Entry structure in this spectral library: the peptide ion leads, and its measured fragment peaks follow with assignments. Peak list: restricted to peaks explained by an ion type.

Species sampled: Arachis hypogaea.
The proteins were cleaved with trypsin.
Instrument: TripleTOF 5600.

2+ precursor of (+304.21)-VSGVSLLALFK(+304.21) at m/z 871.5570
(404.281) 100 [b1+]
(451.314) 99 [y1+]
(734.423) 48 [b5+]
(598.392) 42 [y2+]
(1338.812) 40 [y10+]
(711.474) 38 [y3+]
(647.407) 37 [b4+]
(829.506) 37 [b6-H2O+]
(491.304) 34 [b2+]
(1095.709) 33 [y7+]
(1031.636) 32 [b8+]
(548.339) 30 [b3+]
(782.500) 24 [y4+]
(376.289) 21 [a1+]
(847.515) 19 [b6+]
(716.416) 17 [b5-H2O+]
(960.601) 17 [b7+]
(1144.717) 16 [b9+]
Certainty: 0.99